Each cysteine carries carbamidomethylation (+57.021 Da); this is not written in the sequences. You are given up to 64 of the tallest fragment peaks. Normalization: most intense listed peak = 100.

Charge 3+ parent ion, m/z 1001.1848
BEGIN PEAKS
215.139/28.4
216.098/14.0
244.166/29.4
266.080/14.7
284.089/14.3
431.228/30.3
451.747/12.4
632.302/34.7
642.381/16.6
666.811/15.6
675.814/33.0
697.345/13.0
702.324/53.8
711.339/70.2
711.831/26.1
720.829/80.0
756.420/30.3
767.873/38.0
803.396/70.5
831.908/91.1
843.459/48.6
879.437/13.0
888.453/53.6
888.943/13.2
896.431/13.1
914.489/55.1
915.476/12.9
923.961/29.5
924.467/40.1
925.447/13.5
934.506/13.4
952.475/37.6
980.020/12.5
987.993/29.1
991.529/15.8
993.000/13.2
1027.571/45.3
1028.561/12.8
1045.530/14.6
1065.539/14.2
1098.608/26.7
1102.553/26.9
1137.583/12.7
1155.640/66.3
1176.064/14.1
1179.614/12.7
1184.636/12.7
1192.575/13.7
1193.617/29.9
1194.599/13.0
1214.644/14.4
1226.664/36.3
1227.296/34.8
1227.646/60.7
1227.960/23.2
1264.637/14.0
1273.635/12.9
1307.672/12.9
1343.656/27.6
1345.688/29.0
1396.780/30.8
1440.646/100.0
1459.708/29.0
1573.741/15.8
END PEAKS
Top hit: LMGDHPGTHFVASAIAGLAGAIASNPIDVAK
Est. probability: 0.90
Alternative assignments: none
Mods: none | Formula: C133H213N37O40S | Monoisotopic mass: 3000.5491 Da | Mass error: -5.5 ppm | Cleavages seen: 16 of 30 | Protein: Uncharacterized protein (NEMVEDRAFT_v1g186944, A7S8H5) | Protein positions: 196-226 | Taxon: Nematostella vectensis | Precursor neutral mass: 3000.533 Da
Assignments:
b12^2: 632.302
y6: 642.381
b13-18^2: 666.811
b13^2: 675.814
b14-18^2: 702.324
b14^2: 711.339
y7: 756.420
b15^2: 767.873
b16^2: 803.396
b17^2: 831.908
y8: 843.459
b18-18^2: 879.437
b18^2: 888.453
y9: 914.489
b19^2: 923.961
b19^2 isotope: 924.467
b20^2: 952.475
b21^2: 987.993
y10: 1027.571
y22^2: 1028.561
y11: 1098.608
y12: 1155.640
b11: 1192.575
y13: 1226.664
y15: 1396.780

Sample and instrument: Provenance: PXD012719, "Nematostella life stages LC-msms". Source species: Nematostella vectensis. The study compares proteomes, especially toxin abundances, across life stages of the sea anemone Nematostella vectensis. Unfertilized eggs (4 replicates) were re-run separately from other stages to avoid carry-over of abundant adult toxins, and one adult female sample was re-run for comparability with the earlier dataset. Digest: trypsin. Precursors were fragmented using HCD; instrument: Q Exactive.